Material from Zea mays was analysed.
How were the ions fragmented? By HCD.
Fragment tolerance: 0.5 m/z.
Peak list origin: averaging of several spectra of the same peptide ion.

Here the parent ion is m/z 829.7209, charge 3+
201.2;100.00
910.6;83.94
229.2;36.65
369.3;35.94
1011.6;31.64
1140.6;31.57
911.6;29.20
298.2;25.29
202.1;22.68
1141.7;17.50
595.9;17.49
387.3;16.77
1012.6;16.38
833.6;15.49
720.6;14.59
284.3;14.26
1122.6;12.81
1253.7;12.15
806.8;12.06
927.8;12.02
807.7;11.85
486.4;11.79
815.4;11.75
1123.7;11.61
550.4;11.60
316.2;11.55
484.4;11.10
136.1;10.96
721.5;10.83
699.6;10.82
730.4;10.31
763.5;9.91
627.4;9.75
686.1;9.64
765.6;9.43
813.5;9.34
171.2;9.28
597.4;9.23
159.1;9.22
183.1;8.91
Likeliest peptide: DISAVEENSSSN(+0.98)IETPNNTSLHK (prob. 0.75); DISAVEEN(+0.98)SSSNIETPNNTSLHK (prob. 0.20)
These differ only in where the modification sits.
Peaks accounted for (best match):
284.3 → y2
484.4 → y4
699.6 → y6
813.5 → y7
910.6 → y8
1011.6 → y9
1140.6 → y10
1253.7 → y11
627.4 → y11++
815.4 → y15++
229.2 → b2
316.2 → b3
387.3 → b4
486.4 → b5
1122.6 → y10-H2O
298.2 → b3-H2O
369.3 → b4-H2O
597.4 → b6-H2O
201.2 → a2
911.6 → y8 13C
1012.6 → y9 13C
1141.7 → y10 13C